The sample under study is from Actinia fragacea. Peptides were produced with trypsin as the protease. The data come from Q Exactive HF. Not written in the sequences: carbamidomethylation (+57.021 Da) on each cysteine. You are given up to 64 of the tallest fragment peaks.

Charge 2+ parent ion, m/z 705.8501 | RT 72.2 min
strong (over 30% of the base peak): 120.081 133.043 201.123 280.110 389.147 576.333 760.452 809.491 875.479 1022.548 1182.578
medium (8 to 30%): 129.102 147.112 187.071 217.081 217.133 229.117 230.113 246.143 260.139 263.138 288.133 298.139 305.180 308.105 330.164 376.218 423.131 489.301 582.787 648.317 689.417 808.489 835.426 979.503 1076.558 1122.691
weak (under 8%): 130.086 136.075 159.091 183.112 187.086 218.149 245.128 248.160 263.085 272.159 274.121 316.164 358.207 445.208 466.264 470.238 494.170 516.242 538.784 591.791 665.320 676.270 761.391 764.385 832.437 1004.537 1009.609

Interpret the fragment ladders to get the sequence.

The 2+ precursor at m/z 705.8501 corresponds to a neutral mass of 1409.686 Da.

The y series is read from the C-terminus and starts from water plus a proton (19.018):
y1 147.112: +128.094 = K
y2 248.160: +101.048 = T
y3 305.180: +57.020 = G
y4 376.218: +71.038 = A
y5 489.301: +113.083 = L/I
y6 576.333: +87.032 = S
y7 689.417: +113.084 = L/I
y8 760.452: +71.035 = A
y9 875.479: +115.027 = D
y10 1022.548: +147.069 = F
y11 1182.578: +160.030 = C(+57.02)
From the final y ion to the full peptide (MH+): 228.11 = maybe D + L/I, or E + V; order not shown

b series, N-terminal residue first, counted from a proton (1.007):
b2 229.117: +228.110 = maybe D + L/I, or E + V, or M + P; order not shown
b3 389.147: +160.030 = C(+57.02)

Sequence with mass gaps: [gap 228.110]CFDALSLAGTK. L = Leu or Ile.

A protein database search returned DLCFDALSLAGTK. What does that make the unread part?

228.110: DL, 228.111 by calculation
Total: 1409.686 Da calculated, 1409.686 Da from the precursor.

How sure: 0.99
Peak assignments: y1 at 147.112; y2 at 248.160; y3 at 305.180; y4 at 376.218; y5 at 489.301; y6 at 576.333; y7 at 689.417; y8 at 760.452; y9 at 875.479; y10 at 1022.548; y11 at 1182.578; y11^2+ at 591.791; b2 at 229.117; b3 at 389.147; y1-H2O at 129.102; y1-NH3 at 130.086; y4-H2O at 358.207; y10-H2O at 1004.537; y11-H2O^2+ at 582.787; a2 at 201.123; int DA at 187.071; int AGT at 230.113; int ALS at 272.159; int LC at 274.121; int CF-CO at 280.110; int CF at 308.105; int CFD at 423.131; int CFDA at 494.170; immonium F at 120.081; immonium C(cam) at 133.043